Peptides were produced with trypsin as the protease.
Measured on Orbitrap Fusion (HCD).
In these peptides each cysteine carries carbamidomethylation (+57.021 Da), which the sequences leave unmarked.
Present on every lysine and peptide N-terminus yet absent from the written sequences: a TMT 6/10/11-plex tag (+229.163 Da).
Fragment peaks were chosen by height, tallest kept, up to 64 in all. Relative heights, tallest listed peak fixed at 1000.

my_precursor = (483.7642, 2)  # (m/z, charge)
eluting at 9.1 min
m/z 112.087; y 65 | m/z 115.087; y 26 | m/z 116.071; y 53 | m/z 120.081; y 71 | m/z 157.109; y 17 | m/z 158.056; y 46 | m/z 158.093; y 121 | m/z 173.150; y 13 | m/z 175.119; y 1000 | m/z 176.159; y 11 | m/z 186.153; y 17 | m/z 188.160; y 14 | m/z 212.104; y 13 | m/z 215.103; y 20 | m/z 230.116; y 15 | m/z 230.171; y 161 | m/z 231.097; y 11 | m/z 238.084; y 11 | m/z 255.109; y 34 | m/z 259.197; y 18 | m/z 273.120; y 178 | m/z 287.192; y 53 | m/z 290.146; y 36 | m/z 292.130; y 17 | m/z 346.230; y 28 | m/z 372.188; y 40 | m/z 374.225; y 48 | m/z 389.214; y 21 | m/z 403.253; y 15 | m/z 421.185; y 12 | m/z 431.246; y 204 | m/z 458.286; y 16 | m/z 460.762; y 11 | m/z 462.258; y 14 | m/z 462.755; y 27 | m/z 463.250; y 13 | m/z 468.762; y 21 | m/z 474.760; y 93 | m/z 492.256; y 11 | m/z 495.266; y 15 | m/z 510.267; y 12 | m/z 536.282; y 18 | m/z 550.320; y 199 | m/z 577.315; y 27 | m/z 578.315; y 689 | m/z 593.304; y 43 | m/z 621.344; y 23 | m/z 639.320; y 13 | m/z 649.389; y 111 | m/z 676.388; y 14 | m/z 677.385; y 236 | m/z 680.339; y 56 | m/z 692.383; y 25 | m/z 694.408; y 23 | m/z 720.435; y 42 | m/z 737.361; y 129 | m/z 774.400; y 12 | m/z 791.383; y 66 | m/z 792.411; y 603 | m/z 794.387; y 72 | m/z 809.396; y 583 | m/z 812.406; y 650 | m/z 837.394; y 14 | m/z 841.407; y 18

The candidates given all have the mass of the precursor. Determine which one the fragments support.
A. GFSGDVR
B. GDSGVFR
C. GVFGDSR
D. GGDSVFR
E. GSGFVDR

E fits best.

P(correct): 99%
Ions assigned: {"112.087": "immonium R-NH3", "120.081": "immonium F", "157.109": "y1-H2O+", "158.093": "y1-NH3+", "175.119": "y1+", "215.103": "int VD", "230.171": "cleaved tag", "259.197": "a1+", "273.120": "y2-NH3+", "287.192": "b1+", "290.146": "y2+", "292.130": "int SGF", "346.230": "a2+", "372.188": "y3-NH3+", "374.225": "b2+", "389.214": "y3+", "403.253": "a3+", "431.246": "b3+", "474.760": "p-H2O++", "536.282": "y4+", "550.320": "a4+", "578.315": "b4+", "593.304": "y5+", "649.389": "a5+", "677.385": "b5+", "680.339": "y6+", "774.400": "b6-H2O+", "792.411": "b6+"}